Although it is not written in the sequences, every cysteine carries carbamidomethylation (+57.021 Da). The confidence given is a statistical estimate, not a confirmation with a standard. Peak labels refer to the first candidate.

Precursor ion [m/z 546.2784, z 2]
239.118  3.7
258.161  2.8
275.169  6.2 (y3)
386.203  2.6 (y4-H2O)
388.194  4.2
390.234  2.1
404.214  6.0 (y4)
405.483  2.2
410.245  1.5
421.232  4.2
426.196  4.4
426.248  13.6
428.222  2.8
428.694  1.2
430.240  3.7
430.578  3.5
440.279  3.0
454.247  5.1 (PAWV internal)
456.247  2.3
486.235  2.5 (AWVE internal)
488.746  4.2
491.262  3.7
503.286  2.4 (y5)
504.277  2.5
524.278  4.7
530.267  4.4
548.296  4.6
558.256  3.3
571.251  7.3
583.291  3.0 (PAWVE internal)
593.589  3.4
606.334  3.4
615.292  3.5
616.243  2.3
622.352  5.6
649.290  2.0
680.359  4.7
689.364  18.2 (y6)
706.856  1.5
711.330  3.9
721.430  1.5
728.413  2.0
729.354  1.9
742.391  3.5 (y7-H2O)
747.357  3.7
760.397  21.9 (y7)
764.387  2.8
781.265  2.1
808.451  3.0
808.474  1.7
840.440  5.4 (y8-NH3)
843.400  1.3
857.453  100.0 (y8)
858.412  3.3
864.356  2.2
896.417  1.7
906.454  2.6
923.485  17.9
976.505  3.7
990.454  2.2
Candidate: AYPAWVEGAK (confidence 0.99)
Modified residues: none; Chemical formula: C52H74N12O14; Explained intensity: 50%; Neutral mass: 1090.542 Da; Specificity: one end was not made by the enzyme

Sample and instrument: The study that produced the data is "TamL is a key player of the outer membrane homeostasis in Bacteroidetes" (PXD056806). Sample source (organism): Flavobacterium johnsoniae. The protein sample was treated with trypsin for digestion. Which instrument? timsTOF Pro.